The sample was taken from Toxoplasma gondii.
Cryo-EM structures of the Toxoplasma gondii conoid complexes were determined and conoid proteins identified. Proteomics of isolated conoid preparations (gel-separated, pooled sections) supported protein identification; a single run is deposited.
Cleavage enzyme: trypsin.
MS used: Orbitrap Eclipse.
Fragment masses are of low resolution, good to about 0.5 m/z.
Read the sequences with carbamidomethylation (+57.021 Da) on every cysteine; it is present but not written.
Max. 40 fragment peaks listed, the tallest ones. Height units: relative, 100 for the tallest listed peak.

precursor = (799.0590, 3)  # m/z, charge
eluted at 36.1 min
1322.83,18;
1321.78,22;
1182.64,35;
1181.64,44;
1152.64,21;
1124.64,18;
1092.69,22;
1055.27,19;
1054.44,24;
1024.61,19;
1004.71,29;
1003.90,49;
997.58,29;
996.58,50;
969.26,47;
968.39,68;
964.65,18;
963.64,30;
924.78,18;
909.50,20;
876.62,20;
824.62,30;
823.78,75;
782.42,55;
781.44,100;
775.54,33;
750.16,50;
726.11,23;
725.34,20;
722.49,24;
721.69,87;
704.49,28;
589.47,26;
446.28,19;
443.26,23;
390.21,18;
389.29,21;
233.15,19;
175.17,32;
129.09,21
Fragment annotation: y1 or b2 = 175.17 | y3 = 389.29 | b5-H2O = 443.26 | y5 = 589.47 | y6 = 704.49 | y13 2+ = 725.34 | y7 = 775.54 | y15 2+ = 823.78 | y8 = 876.62 | y17 2+ = 924.78 | y9 = 963.64 | y9 iso1 = 964.65 | y18 2+ = 968.39 | y19 2+ or b20 2+ = 1003.90 | y20 2+ or b21 2+ = 1054.44 | y10 = 1092.69 | y12 = 1321.78 | y12 iso1 = 1322.83
Possible peptides:
#1 SSNTASSDPVKTQESTADVTTIR (99%)
Modifications: none; Matched intensity: 41%; Bonds covered: 12 of 22; Protein: Uncharacterized protein (TGME49_212270, S8ETY6); Taxon: Toxoplasma gondii; Residues whose order the peaks leave open: S1-A5, S7-D8, P9-V10, T12-Q13, V19-T20, T21-R23